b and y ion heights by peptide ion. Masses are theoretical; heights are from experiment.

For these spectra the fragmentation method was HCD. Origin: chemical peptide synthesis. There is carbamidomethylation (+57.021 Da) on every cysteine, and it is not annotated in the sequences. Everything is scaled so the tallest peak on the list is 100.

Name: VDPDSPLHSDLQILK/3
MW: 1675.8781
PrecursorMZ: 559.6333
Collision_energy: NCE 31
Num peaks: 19
147.113 23 y1
215.103 42 b2
260.197 20 y2
373.281 5 y3
477.274 20 y8^2
501.340 3 y4
533.816 3 y9^2
582.343 24 y10^2
614.424 9 y5
625.859 59 y11^2
683.372 45 y12^2
729.451 5 y6
731.899 100 y13^2
789.412 12 y14^2
816.483 31 y7
953.541 16 y8
1066.625 4 y9
1163.678 8 y10
1250.710 3 y11

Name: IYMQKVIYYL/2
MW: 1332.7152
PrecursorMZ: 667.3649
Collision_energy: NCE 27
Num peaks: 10
132.102 25 y1
277.155 66 b2
295.165 100 y2
763.417 60 b6
798.476 21 y6
876.501 57 b7
1039.564 94 b8
1057.575 54 y8
1202.628 22 b9
1220.638 27 y9

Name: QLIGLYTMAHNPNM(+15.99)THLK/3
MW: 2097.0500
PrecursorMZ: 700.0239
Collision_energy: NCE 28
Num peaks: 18
147.113 9 y1
242.150 27 b2
260.197 5 y2
355.234 14 b3
554.272 10 y9^2
589.790 4 y10^2
655.311 5 y11^2
705.834 26 y12^2
787.366 71 y13^2
843.908 18 y14^2
856.435 37 y7
872.419 100 y15^2
919.937 9 b16^2
928.961 74 y16^2
970.477 19 y8
985.503 4 y17^2
1107.536 5 y9
1178.573 5 y10

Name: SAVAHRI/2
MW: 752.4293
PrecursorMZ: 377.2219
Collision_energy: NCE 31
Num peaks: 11
132.102 3 y1
159.076 33 b2
248.653 17 y4^2
258.145 9 b3
288.203 8 y2
298.187 13 y5^2
333.706 2 y6^2
425.262 30 y3
496.299 100 y4
595.367 50 y5
666.405 4 y6

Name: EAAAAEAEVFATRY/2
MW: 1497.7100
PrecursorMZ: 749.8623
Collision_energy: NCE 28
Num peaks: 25
182.081 2 y1
201.087 46 b2
272.124 73 b3
338.182 13 y2
343.161 52 b4
414.198 31 b5
439.230 21 y3
510.267 39 y4
543.241 25 b6
578.785 1 y10^2
614.278 12 b7
649.822 1 y12^2
657.336 72 y5
659.325 2 b13^2
743.321 11 b8
756.404 50 y6
842.389 7 b9
885.446 62 y7
956.484 99 y8
989.457 3 b10
1060.495 2 b11
1085.526 100 y9
1156.563 88 y10
1227.600 38 y11
1298.638 17 y12

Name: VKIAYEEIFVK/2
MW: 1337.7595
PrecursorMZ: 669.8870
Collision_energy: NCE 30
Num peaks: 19
147.113 22 y1
228.171 56 b2
246.181 11 y2
341.255 24 b3
393.250 18 y3
412.292 5 b4
506.334 9 y4
575.355 2 b5
620.353 35 y10^2
635.376 7 y5
704.398 2 b6
764.419 15 y6
833.440 5 b7
927.482 36 y7
946.524 7 b8
998.519 79 y8
1093.593 10 b9
1111.603 100 y9
1239.698 1 y10

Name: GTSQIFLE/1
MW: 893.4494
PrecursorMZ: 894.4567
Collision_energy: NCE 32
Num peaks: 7
148.060 7 y1
159.076 69 b2
246.108 10 b3
374.167 100 b4
487.251 88 b5
634.320 43 b6
747.404 9 b7

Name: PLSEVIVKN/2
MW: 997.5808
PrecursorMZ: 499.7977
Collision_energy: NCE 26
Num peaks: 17
133.061 21 y1
211.144 53 b2
261.156 45 y2
298.176 13 b3
360.224 21 y3
427.219 20 b4
433.771 5 b8^2
451.271 1 y8^2
473.308 15 y4
526.287 38 b5
572.377 12 y5
639.371 47 b6
701.419 10 y6
738.440 28 b7
788.451 100 y7
866.535 6 b8
901.535 25 y8

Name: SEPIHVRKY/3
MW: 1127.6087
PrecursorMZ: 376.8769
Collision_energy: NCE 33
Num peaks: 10
182.081 7 y1
217.082 19 b2
310.176 8 y2
351.706 82 y5^2
408.248 16 y6^2
456.774 16 y7^2
466.277 17 y3
565.346 50 y4
702.405 100 y5
815.489 22 y6